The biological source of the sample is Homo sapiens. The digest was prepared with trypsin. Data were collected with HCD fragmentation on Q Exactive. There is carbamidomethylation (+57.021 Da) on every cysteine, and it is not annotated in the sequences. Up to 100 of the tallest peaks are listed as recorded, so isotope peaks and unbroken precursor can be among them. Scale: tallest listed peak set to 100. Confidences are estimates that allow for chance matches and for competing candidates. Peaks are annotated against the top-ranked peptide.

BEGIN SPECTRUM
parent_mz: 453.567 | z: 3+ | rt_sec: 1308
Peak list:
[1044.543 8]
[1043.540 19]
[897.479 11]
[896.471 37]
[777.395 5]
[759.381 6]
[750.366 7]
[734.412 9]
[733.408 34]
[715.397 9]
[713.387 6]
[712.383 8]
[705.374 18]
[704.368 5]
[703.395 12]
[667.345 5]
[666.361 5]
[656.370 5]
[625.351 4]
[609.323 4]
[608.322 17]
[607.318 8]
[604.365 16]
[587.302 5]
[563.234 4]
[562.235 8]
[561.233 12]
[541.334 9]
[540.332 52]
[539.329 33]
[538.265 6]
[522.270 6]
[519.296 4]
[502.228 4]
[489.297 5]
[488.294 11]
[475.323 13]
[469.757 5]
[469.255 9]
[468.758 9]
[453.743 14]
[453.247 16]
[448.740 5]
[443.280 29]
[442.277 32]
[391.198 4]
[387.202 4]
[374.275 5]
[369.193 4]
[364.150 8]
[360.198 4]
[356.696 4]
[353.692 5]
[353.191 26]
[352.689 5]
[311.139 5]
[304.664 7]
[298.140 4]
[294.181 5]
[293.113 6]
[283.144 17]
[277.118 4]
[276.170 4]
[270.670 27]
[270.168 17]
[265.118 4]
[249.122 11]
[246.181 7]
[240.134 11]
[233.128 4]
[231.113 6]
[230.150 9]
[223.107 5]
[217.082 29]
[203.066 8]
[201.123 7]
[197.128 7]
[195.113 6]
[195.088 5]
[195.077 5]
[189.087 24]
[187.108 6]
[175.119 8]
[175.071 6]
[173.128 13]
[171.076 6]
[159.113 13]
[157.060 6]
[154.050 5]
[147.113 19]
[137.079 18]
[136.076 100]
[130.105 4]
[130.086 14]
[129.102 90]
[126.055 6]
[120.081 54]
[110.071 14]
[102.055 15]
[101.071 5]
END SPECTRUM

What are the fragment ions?
147.113,y_1
246.181,y_2
374.275,y_3
475.323,y_4
604.365,y_5
733.408,y_6
896.471,y_7
448.740,y_7^2
1043.540,y_8
522.270,y_8^2
187.108,b_2
129.102,y_1-H2O
130.086,y_1-NH3
715.397,y_6-H2O
298.140,b_3-H2O
159.113,a_2
364.150,SEF internal
102.055,imm E
120.081,imm F
136.076,imm Y
130.105,y_1-H2O+i
137.079,imm Y+i
734.412,y_6+i
897.479,y_7+i
1044.543,y_8+i

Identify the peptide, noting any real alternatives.
VSEFYEETKVK
Conf.: high, 99%
Lower-ranked matches: none found

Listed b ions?
b2.

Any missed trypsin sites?
Yes, 1; the enzyme did not cut after K9.

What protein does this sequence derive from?
Probable bifunctional dTTP/UTP pyrophosphatase/methyltransferase protein (ASMTL, O95671), residues 141 to 151.

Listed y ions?
y1, y2, y3, y4, y5, y6, y7 and y8.